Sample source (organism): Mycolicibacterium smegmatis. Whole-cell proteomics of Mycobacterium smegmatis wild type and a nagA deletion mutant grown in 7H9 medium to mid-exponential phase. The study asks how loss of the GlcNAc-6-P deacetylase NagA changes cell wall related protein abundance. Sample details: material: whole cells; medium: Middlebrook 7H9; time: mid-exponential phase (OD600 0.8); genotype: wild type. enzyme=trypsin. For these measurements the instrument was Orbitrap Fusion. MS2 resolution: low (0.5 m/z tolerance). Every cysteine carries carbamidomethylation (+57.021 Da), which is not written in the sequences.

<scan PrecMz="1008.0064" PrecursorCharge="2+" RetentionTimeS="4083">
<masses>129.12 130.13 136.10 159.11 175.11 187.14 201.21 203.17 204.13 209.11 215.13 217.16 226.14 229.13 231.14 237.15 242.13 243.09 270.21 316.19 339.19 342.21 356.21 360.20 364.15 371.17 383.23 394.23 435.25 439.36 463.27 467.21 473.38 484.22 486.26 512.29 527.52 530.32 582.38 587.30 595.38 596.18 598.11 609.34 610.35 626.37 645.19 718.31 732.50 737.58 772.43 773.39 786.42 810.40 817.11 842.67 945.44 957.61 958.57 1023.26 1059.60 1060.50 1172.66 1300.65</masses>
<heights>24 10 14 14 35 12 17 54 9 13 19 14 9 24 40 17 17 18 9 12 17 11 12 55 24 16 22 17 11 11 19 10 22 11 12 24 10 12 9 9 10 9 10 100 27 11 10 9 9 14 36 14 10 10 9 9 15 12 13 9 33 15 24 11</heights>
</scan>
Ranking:
#1 MVELNQQITWYPEHVK, probability 0.99
Modified residues: none; Formula: C92H139N23O26S; Calculated monoisotopic mass: 2013.9982 Da; Precursor error: +0.0 ppm; Explained intensity: 50%; Backbone bonds with an ion: 12 of 15; Protein match: Isoleucine--tRNA ligase (ileS, A0QX46)
Fragment ions: 129.12 (y1-H2O), 136.10 (imm Y), 159.11 (imm W), 203.17 (a2), 231.14 (b2), 342.21 (b3-H2O), 360.20 (b3), 383.23 (y3), 473.38 (b4), 512.29 (y4), 530.32 (y8++), 587.30 (b5), 609.34 (y5), 610.35 (y5 isotope), 772.43 (y6), 773.39 (y6 isotope), 958.57 (y7), 1059.60 (y8), 1060.50 (y8 isotope), 1172.66 (y9), 1300.65 (y10)